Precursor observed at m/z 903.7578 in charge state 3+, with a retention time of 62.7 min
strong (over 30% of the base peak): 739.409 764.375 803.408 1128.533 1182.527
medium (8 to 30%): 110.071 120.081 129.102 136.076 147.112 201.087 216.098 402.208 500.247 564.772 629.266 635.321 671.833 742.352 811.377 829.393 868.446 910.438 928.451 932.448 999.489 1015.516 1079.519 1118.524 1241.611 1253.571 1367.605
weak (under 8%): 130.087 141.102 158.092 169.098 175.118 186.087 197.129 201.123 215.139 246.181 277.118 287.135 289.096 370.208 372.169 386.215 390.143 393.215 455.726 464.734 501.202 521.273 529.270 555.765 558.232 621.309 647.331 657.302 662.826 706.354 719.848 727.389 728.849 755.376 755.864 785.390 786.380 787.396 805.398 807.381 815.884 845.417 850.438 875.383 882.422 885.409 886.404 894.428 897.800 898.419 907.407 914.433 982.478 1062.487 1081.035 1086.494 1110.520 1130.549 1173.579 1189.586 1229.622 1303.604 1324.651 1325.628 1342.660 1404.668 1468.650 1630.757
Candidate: AYHEQLSVAEITNACFEPANQM[Oxidation]VK (prob. 99%)
Modified residues: oxidation on M22
Molecular formula: C117H181N31O39S2
Precursor mass error: -2.2 ppm
Matched intensity: 90%
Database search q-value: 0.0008
Observed mass: 2708.252 Da
Order not shown by the fragments: A1-H3
Annotation:
147.112 y1 +K
246.181 y2 +V
393.215 y3 +M[Oxidation]
521.273 y4 +Q
635.321 y5 +N
706.354 y6 +A
803.408 y7 +P
402.208 y7(2+)
932.448 y8 +E
1079.519 y9 +F
1182.527 y10 +C
1253.571 y11 +A
1367.605 y12 +N
1468.650 y13 +T
372.169 b3 +AYH
501.202 b4 +E
629.266 b5 +Q
742.352 b6 +L
829.393 b7 +S
928.451 b8 +V
464.734 b8(2+)
999.489 b9 +A
500.247 b9(2+)
1128.533 b10 +E
564.772 b10(2+)
1241.611 b11 +I
621.309 b11(2+)
1342.660 b12 +T
671.833 b12(2+)
728.849 b13(2+) +N
764.375 b14(2+) +A
1630.757 b15 +C
815.884 b15(2+)
129.102 y1-H2O
130.087 y1-NH3
739.409 y7-CH4SO
786.380 y7-NH3
370.208 y7-CH4SO(2+)
868.446 y8-CH4SO
914.433 y8-H2O
1015.516 y9-CH4SO
1062.487 y9-NH3
1118.524 y10-CH4SO
1303.604 y12-CH4SO
882.422 y16-H2O(2+)
811.377 b7-H2O
910.438 b8-H2O
455.726 b8-H2O(2+)
982.478 b9-NH3
1110.520 b10-H2O
555.765 b10-H2O(2+)
1324.651 b12-H2O
1325.628 b12-NH3
662.826 b12-H2O(2+)
719.848 b13-H2O(2+)
755.376 b14-H2O(2+)
755.864 b14-NH3(2+)
1086.494 b20-NH3(2+)
141.102 int(PA-CO)
158.092 int(NA-CO)
169.098 int(PA)
186.087 int(NA)
197.129 int(IT-H2O)
201.087 int(AE)
201.123 int(LS)
215.139 int(IT)
216.098 int(TN)
277.118 int(FE)
287.135 int(TNA)
289.096 int(NAC)
390.143 int(NQM[Oxidation])
558.232 int(YHEQ)
657.302 int(PANQM[Oxidation]V)
110.071 immonium H
120.081 immonium F
136.076 immonium Y

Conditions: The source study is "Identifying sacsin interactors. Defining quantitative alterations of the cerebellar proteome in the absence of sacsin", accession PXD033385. The study covers Homo sapiens and Mus musculus. Sample conditions: strain: C57BL/6; material: cerebellum; genotype: wild type; extract: whole tissue lysate (8 M urea); method: Orbitrap Exploris 480. The peptides result from digestion with trypsin. The data were collected using HCD fragmentation.